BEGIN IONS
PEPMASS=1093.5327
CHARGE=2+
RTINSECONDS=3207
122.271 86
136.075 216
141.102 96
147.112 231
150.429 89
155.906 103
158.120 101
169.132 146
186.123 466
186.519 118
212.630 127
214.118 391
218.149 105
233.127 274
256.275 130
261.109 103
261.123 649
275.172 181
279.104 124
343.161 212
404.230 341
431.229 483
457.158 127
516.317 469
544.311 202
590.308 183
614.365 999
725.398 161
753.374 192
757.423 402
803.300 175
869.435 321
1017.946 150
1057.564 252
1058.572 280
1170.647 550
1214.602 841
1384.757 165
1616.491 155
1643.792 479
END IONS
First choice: NVETDEDNVINSVE[Methyl]PLWAK
ID confidence: good
Competing matches: none
Elemental formula: C95H148N24O35; Cleavages seen: 10 of 18
Identified fragments:
147.112: y_1 +K
218.149: y_2 +A
404.230: y_3 +W
614.365: y_5 +PL
757.423: y_6 +E[Methyl]
1057.564: y_9 +NSV
1170.647: y_10 +I
214.118: b_2 +NV
343.161: b_3 +E
803.300: b_7
186.123: a_2
1058.572: y_9 13C

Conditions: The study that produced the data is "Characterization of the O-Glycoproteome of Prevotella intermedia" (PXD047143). Biological source: Prevotella intermedia ATCC 25611 = DSM 20706. The sample: strain: ATCC 25611. Proteins were digested with trypsin. The experiment used Orbitrap Fusion Lumos as its mass spectrometer.